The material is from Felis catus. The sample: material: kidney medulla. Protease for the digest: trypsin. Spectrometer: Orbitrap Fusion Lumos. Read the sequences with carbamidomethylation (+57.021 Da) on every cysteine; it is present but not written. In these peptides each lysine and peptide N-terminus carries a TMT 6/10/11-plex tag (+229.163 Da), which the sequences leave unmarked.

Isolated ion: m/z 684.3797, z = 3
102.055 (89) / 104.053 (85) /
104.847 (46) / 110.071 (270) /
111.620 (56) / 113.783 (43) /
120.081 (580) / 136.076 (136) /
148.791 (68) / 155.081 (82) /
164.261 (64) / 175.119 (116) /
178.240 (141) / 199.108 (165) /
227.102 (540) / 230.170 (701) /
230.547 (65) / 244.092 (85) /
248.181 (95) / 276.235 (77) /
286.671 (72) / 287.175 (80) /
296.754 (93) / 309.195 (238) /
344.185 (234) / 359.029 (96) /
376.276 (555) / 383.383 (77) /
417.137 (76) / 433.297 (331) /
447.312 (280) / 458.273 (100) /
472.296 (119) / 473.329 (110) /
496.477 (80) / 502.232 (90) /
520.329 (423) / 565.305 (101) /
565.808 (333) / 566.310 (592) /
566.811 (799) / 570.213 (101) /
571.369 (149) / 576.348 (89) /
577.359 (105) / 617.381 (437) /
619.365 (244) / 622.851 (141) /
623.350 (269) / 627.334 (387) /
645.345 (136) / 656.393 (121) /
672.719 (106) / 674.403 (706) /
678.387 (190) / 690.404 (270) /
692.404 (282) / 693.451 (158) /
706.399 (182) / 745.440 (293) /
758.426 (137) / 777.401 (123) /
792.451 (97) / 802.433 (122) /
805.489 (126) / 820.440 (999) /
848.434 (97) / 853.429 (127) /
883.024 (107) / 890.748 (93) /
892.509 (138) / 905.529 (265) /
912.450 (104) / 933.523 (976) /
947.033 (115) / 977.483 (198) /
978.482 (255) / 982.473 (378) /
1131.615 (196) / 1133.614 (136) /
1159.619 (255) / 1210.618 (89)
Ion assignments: y1 +K 376.28; y2 +G 433.30; y3 +S 520.33; y4 +P 617.38; y4^2+ 309.20; y5 +G 674.40; y6 +A 745.44; y7 +F 892.51; b2 +EL 472.30; b3 +F 619.37; b4 +S 706.40; b5 +N 820.44; b6 +L 933.52; b8 +PE 1159.62; y5-H2O 656.39; b5-H2O 802.43; a5 792.45; a6 905.53; internal PEFAG 502.23; E immonium 102.06; F immonium 120.08; cleaved tag 230.17
Leading candidate: ELFSNLPEFAGPSGK
Certainty: 99%
Molecular formula: C89[13C]8H149N19[15N]2O27
Intensity explained: 45%
Cleavages seen: 12 of 14
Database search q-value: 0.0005
Neutral mass: 2050.117 Da